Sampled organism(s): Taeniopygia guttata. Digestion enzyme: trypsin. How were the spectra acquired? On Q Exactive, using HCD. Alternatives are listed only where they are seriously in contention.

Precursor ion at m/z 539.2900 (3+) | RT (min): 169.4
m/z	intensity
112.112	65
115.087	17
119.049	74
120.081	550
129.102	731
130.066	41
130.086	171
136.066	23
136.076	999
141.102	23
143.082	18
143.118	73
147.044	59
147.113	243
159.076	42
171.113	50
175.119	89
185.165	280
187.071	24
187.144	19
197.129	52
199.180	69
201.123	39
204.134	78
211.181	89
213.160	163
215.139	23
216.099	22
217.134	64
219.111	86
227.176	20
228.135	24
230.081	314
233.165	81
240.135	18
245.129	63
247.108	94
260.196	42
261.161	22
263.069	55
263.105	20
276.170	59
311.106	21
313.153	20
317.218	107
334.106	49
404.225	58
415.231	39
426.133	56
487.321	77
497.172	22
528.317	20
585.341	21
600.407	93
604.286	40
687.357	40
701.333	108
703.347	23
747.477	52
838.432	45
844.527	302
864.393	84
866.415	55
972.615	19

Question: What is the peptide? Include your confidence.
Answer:
* YM[Oxidation]DAFKPFLGIGLK (99%)

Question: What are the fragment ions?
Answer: 147.113 [y1] | 260.196 [y2] | 317.218 [y3] | 487.321 [y5] | 600.407 [y6] | 747.477 [y7] | 844.527 [y8] | 972.615 [y9] | 311.106 [b2] | 426.133 [b3] | 497.172 [b4] | 129.102 [y1-H2O] | 130.086 [y1-NH3] | 247.108 [b2-CH4SO] | 143.118 [int(LG-CO)] | 159.076 [int(DA-CO)] | 171.113 [int(LG)] | 187.071 [int(DA)] | 217.134 [int(PF-CO)] | 219.111 [int(AF)] | 228.135 [int(GIG)] | 233.165 [int(FL-CO)] | 245.129 [int(PF)] | 261.161 [int(FL)] | 263.069 [int(M[Oxidation]D)] | 276.170 [int(FK)] | 334.106 [int(M[Oxidation]DA)] | 415.231 [int(PFLG)] | 528.317 [int(PFLGI)] | 585.341 [int(PFLGIG)] | 120.081 [immonium F] | 136.076 [immonium Y]

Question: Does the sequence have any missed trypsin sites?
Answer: There are none.

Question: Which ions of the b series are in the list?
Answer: b2, b3 and b4.

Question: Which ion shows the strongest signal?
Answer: m/z 136.076 is identified as immonium Y, representing the immonium ion of tyrosine.